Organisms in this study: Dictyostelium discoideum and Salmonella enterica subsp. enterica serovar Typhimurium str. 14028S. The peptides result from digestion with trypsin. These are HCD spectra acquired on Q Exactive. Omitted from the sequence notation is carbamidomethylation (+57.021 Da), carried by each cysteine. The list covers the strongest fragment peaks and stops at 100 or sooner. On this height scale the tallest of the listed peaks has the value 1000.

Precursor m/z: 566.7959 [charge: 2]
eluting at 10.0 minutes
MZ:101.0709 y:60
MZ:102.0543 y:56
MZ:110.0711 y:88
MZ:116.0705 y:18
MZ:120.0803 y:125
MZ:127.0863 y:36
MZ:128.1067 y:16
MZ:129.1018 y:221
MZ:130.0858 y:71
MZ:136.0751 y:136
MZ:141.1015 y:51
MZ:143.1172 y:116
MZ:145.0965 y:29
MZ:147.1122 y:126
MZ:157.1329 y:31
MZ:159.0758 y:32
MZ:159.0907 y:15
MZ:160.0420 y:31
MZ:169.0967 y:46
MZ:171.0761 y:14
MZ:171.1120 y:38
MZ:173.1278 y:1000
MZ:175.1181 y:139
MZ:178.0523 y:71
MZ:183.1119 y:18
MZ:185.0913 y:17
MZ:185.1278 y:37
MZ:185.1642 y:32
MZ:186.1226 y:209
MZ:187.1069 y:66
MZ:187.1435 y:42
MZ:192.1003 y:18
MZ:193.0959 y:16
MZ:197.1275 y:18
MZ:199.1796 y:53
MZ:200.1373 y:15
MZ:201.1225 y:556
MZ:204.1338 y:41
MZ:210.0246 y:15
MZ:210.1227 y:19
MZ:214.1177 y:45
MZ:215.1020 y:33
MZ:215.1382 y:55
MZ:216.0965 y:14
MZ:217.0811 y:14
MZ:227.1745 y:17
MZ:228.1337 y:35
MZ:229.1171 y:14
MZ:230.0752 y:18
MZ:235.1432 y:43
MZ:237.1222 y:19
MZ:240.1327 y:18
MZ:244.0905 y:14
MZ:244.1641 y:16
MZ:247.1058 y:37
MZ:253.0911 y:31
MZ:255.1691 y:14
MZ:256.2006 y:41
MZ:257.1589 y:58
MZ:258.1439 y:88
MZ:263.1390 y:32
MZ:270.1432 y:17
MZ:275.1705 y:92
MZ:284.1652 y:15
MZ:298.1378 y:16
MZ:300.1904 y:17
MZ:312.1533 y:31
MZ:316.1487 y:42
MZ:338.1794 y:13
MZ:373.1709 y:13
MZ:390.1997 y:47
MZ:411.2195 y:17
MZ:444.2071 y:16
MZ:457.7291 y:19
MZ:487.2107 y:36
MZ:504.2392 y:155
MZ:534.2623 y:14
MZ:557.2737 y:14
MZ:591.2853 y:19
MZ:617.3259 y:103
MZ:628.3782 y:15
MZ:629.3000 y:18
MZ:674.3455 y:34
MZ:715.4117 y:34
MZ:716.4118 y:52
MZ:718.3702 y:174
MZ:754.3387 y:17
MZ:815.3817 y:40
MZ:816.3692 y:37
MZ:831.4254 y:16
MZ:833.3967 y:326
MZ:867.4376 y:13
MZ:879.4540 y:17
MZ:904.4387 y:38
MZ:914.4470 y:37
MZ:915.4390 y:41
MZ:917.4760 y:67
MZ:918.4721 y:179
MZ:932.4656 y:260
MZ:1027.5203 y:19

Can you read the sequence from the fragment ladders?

The precursor at m/z 566.7959 with charge 2+ has a neutral mass of 1131.577 Da.

y series (read from the C-terminus; start 19.018, water plus a proton):
y1 147.1122: +128.0944 = K
y2 275.1705: +128.0583 = Q
y3 390.1997: +115.0292 = D
y4 504.2392: +114.0395 = N
y5 617.3259: +113.0867 = L/I
y6 718.3702: +101.0443 = T
y7 833.3967: +115.0265 = D
y8 932.4656: +99.0689 = V
From the final y ion to the whole peptide (MH+): 200.12 = a gap consistent with L/I + S, or T + V

Starting from a proton (1.007), the b series reads from the N-terminus:
b2 201.1225: +200.1152 = a gap consistent with L/I + S, or T + V
b3 300.1904: +99.0679 = V

These singly charged ions give only part of the sequence: <200.1152>VDTLNDQK. L is written for L/I.

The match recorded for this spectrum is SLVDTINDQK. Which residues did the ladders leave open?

- SL: calculated 200.116, observed 200.1152
Calculated mass 1131.577 Da; observed 1131.577 Da.

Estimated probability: 99%
Explained peaks: 147.1122 = y1 | 275.1705 = y2 | 390.1997 = y3 | 504.2392 = y4 | 617.3259 = y5 | 718.3702 = y6 | 833.3967 = y7 | 932.4656 = y8 | 201.1225 = b2 | 300.1904 = b3 | 129.1018 = y1-H2O | 130.0858 = y1-NH3 | 257.1589 = y2-H2O | 258.1439 = y2-NH3 | 373.1709 = y3-NH3 | 487.2107 = y4-NH3 | 815.3817 = y7-H2O | 816.3692 = y7-NH3 | 914.4470 = y8-H2O | 915.4390 = y8-NH3 | 457.7291 = y8-H2O²⁺ | 183.1119 = b2-H2O | 173.1278 = a2 | 187.1069 = internal VD-CO | 187.1435 = internal TI-CO | 197.1275 = internal TI-H2O | 200.1373 = internal IN-CO | 215.1020 = internal VD | 215.1382 = internal TI | 216.0965 = internal DQ-CO | 217.0811 = internal DT | 228.1337 = internal IN | 230.0752 = internal ND | 244.0905 = internal DQ | 298.1378 = internal VDT-H2O | 316.1487 = internal VDT | 444.2071 = internal DTIN | 101.0709 = immonium Q